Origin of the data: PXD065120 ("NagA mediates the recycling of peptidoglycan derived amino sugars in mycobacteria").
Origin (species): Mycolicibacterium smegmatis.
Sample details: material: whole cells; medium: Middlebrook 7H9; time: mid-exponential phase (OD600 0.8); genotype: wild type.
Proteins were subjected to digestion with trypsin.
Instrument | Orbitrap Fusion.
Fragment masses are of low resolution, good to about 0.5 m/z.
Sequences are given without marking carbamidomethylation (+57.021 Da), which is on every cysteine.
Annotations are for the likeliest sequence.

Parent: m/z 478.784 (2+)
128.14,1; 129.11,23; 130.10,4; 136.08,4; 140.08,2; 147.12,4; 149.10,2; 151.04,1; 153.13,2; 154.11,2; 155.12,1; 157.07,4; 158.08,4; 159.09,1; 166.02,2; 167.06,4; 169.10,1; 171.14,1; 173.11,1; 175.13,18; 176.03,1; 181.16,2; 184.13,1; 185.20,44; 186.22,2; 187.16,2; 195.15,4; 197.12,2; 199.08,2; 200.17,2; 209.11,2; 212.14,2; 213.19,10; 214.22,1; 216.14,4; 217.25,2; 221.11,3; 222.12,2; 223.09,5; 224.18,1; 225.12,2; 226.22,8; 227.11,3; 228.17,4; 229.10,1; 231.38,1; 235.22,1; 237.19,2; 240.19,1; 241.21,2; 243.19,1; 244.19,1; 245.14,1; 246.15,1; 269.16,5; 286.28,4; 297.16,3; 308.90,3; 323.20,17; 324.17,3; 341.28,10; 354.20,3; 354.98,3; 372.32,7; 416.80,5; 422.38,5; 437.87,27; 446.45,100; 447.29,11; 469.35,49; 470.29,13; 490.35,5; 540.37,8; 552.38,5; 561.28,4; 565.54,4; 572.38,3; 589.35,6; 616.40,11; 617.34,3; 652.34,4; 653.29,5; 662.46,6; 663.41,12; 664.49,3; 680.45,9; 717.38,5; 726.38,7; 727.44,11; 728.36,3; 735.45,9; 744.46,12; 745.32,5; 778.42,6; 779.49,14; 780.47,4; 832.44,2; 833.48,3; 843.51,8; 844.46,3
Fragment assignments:
- y(1) +K, 147.12
- y(3) +PK, 372.32
- y(4) +P, 469.35
- y(5) +M[Oxidation], 616.40
- y(6) +Q, 744.46
- y(7) +V, 843.51
- b(2) +IV, 213.19
- b(3) +Q, 341.28
- y(1)-H2O, 129.11
- y(6)-NH3, 727.44
- b(2)-H2O, 195.15
- b(3)-H2O, 323.20
- a(2), 185.20
- y(5) M+1, 617.34
- y(6)-NH3 M+1, 728.36
- y(6) M+1, 745.32
- y(7) M+1, 844.46
ID: IVQM[Oxidation]PPKK
Est. probability: 99%
Mods: oxidation on M4; Chemical formula: C43H77N11O11S; Bonds covered: 6 of 7; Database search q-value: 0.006; Order not shown by the fragments: P6-K7